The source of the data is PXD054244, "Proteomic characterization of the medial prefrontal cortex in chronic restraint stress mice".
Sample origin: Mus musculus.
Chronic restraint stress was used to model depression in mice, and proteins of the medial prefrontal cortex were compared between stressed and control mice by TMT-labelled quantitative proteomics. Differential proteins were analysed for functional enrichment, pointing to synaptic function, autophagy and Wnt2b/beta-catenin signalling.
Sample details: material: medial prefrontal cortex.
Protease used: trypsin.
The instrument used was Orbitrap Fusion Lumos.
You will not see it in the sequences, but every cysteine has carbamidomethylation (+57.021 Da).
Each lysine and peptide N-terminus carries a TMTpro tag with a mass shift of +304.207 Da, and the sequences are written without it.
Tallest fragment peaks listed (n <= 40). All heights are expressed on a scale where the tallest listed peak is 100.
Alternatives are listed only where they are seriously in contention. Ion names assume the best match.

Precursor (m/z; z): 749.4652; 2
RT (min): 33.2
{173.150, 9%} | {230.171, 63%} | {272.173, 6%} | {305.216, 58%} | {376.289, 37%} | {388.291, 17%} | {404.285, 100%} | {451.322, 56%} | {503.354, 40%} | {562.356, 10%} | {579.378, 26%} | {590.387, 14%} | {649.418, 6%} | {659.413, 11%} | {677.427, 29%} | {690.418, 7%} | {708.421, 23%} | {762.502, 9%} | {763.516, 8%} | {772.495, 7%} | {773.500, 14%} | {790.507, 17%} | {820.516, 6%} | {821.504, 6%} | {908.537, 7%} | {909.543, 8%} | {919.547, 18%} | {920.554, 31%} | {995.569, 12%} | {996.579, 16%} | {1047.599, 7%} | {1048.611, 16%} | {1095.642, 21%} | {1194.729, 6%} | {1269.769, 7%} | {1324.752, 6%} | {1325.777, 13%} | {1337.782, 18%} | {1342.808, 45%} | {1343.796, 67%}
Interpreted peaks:
451.322  y1
579.378  y2
708.421  y3
821.504  y4
908.537  y5
995.569  y6
404.285  b1
503.354  b2
590.387  b3
677.427  b4
790.507  b5
919.547  b6
1047.599  b7
562.356  y2-17
690.418  y3-18
659.413  b4-18
772.495  b5-18
376.289  a1
305.216  tag ion
909.543  y5 iso1
Top candidate: VVSSIEQK
Est. probability: 0.99
Monoisotopic mass: 1496.9059 Da
Share of listed intensity explained: 56%
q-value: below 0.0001
Neutral mass: 1496.916 Da